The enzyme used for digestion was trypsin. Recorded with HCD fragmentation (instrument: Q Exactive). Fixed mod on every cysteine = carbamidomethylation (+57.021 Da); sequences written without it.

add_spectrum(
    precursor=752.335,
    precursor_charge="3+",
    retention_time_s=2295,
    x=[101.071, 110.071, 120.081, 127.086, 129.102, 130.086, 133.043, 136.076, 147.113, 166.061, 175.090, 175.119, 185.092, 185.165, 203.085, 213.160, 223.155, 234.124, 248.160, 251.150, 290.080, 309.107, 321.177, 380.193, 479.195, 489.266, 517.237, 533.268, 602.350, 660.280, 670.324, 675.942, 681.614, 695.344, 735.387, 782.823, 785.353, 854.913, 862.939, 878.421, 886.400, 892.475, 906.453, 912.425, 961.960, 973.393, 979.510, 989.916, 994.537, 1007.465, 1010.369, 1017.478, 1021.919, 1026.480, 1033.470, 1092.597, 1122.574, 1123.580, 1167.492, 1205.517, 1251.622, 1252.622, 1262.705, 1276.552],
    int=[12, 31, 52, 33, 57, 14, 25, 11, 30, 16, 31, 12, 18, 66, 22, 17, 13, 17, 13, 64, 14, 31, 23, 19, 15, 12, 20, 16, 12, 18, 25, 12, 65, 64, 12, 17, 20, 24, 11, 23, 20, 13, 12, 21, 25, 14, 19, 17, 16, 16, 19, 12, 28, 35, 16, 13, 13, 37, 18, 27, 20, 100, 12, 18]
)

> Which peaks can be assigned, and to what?
101.07	imm Q
110.07	imm H
120.08	imm F
129.10	y1-H2O
130.09	y1-NH3
133.04	imm C(cam)
147.11	y1
185.17	a2
213.16	b2
479.20	int(PSFM(+15.99))
517.24	y10²⁺
533.27	y6
670.32	y7
681.61	y19³⁺
782.82	y15²⁺
785.35	y8
886.40	y9
973.39	y18²⁺
989.92	y19-CH4SO²⁺
1021.92	y19²⁺
1033.47	y10
1205.52	y12
1276.55	y13

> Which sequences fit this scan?
VIPSFM(+15.99)CQAGDFTN(+0.98)HNGTGGK
Conf.: 0.98